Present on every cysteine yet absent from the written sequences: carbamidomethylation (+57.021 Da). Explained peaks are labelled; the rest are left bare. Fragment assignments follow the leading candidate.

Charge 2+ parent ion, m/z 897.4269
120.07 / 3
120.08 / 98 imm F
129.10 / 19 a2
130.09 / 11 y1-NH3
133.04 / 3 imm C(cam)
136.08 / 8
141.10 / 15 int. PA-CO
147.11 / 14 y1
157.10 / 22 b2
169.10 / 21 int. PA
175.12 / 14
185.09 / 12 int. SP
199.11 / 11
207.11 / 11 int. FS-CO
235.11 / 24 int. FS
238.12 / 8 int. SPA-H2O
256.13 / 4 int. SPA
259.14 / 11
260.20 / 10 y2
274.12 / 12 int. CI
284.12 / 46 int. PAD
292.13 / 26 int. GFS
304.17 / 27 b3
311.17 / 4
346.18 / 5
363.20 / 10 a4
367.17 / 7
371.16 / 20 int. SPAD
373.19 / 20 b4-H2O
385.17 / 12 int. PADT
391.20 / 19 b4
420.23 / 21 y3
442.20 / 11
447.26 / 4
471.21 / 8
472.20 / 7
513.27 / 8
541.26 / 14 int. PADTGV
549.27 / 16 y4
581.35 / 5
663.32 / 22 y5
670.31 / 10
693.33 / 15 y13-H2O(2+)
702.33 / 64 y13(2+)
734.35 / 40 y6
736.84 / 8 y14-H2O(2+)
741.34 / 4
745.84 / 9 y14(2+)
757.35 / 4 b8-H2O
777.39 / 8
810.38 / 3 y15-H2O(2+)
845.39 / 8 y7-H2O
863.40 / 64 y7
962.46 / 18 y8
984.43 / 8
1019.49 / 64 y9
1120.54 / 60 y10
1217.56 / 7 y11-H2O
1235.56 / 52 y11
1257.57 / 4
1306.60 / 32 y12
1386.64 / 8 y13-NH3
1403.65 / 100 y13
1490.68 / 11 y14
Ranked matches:
- VGFSPADTGVEANECIK (99%)
Modifications: only the fixed ones | Monoisotopic mass: 1792.8302 Da | Bond coverage: 15 of 16 | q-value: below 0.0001

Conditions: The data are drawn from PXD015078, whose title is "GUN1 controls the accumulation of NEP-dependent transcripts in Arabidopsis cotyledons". Taxon: Arabidopsis thaliana. Sample details: strain: Col-0; genotype: wild type; material: seedlings (cotyledons); treatment: none (no lincomycin); time: 6 days after sowing; extract: soluble protein fraction. The proteins were cleaved with trypsin. Measured on Q Exactive.